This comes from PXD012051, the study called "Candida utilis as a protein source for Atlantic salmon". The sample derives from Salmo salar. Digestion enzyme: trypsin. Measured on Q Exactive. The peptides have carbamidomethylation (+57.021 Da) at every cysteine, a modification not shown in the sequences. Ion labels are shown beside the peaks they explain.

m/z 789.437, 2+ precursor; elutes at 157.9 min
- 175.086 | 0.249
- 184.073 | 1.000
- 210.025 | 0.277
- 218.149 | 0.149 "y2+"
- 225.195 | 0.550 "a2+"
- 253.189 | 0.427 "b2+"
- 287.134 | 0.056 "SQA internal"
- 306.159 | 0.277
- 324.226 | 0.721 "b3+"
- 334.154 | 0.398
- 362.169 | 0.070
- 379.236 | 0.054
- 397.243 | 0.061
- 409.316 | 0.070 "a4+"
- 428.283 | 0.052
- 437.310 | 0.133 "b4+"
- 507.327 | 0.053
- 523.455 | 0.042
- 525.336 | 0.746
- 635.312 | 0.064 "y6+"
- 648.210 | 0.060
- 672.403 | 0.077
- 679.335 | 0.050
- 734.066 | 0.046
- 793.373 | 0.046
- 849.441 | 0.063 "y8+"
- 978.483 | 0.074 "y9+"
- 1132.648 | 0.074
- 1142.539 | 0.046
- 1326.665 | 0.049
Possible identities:
#1 (+26)-LLALYETISQAMKA (prob. 0.85)
Mods: an acetaldehyde adduct on the N-terminus; Calculated monoisotopic mass: 1576.8535 Da; Matched intensity: 38%; Bond coverage: 7 of 13; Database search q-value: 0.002; Stretches of unproven order: L1-L2, T7-I8, S9-M12, K13-A14